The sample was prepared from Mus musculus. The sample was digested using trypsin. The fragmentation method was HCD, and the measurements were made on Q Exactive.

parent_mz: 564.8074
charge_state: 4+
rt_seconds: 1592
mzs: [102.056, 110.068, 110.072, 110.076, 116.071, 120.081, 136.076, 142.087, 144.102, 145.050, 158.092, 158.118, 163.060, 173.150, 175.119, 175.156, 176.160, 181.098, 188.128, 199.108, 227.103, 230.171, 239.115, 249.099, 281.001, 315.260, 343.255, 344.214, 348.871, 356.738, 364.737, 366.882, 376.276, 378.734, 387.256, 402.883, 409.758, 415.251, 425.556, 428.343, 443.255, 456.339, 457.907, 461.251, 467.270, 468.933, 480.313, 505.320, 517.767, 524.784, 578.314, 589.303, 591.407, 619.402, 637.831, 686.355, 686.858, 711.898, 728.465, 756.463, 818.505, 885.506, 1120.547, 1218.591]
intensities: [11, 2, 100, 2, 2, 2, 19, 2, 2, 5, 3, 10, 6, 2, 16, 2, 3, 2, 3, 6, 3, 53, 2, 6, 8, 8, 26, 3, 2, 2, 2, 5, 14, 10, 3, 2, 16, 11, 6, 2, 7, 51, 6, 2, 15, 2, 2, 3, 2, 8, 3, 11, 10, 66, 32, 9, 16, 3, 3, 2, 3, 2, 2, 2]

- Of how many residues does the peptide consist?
  It contains 15 residues.

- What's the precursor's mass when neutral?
  The neutral mass is 2255.200 Da, from (m/z − 1.00728) × 4.

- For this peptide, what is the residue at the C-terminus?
  Residue: arginine (R).

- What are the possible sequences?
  {"[+229.1629]-LLYHEPPEDDK[+229.1629]ASQR": "99%"}

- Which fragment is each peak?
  [(102.056, "E immonium"), (110.072, "H immonium"), (136.076, "Y immonium"), (158.092, "y1-NH3"), (175.119, "y1"), (199.108, "int(EP-CO)"), (227.103, "int(EP)"), (230.171, "cleaved tag"), (315.260, "a1"), (343.255, "b1"), (378.734, "b4++"), (409.758, "y5++"), (425.556, "y9+++"), (428.343, "a2"), (443.255, "b5++"), (456.339, "b2"), (457.907, "y10+++"), (461.251, "y4"), (467.270, "y6++"), (524.784, "y7++"), (589.303, "y8++"), (591.407, "a3"), (619.402, "b3"), (637.831, "y9++"), (686.355, "y10++"), (686.858, "y10++ isotope"), (728.465, "a4"), (756.463, "b4"), (818.505, "y5"), (885.506, "b5")]

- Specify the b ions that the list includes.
  b1, b2, b3, b4 and b5.

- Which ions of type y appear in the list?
  y1, y4, y5, y6, y7, y8, y9 and y10.